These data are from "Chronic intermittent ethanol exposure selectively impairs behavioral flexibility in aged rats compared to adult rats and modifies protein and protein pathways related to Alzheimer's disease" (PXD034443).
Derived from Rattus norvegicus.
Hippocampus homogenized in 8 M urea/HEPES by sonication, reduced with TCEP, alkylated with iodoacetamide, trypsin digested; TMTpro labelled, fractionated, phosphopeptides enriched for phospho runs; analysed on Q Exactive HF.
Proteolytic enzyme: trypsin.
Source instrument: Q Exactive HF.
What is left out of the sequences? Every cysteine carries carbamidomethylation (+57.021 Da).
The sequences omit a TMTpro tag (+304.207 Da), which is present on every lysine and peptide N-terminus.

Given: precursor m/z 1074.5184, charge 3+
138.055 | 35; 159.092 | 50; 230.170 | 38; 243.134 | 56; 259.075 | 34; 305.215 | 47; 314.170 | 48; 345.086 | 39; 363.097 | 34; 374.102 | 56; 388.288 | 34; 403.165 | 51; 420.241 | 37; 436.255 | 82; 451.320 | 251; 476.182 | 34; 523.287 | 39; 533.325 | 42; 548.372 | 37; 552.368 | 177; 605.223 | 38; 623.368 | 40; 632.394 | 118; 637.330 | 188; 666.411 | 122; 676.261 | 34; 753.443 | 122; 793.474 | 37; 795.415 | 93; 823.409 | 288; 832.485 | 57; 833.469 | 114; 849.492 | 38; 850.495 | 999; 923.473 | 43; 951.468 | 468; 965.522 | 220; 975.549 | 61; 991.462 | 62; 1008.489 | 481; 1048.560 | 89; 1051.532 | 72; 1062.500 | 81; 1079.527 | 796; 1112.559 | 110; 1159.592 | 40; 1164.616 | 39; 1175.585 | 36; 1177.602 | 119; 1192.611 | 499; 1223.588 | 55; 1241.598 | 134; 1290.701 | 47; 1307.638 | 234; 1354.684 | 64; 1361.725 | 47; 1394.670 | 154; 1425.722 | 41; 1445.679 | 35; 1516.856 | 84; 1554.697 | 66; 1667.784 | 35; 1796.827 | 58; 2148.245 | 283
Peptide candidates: {"MSNWQGAIDSCLEALEM[+15.9949]DPSNTK": "99%"}
Modifications: oxidation on M17; Calculated mass: 3220.5336 Da; Cleavages seen: 22 of 22; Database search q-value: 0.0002; Order not fixed by the main ion series: none
Marked peaks:
159.092  immonium W
243.134  LE internal
305.215  tag ion
314.170  LEA internal
345.086  DSC-H2O internal
363.097  DSC internal
403.165  CLE internal
436.255  b(1)
451.320  y(1)
476.182  IDSC internal
523.287  b(2)
552.368  y(2)
637.330  b(3)
666.411  y(3)
753.443  y(4)
795.415  a(4)
823.409  b(4)
832.485  y(5)-H2O
833.469  y(5)-NH3
850.495  y(5)
923.473  a(5)
951.468  b(5)
965.522  y(6)
991.462  b(6)-NH3
1008.489  b(6)
1048.560  y(7)-CH4SO
1051.532  a(7)
1062.500  b(7)-NH3
1079.527  b(7)
1112.559  y(7)
1164.616  a(8)
1175.585  b(8)-NH3
1177.602  y(8)-CH4SO
1192.611  b(8)
1223.588  y(8)-H2O
1241.598  y(8)
1307.638  b(9)
1354.684  y(9)
1361.725  y(10)-CH4SO
1394.670  b(10)
1425.722  y(10)
1554.697  b(11)
1667.784  b(12)
1796.827  b(13)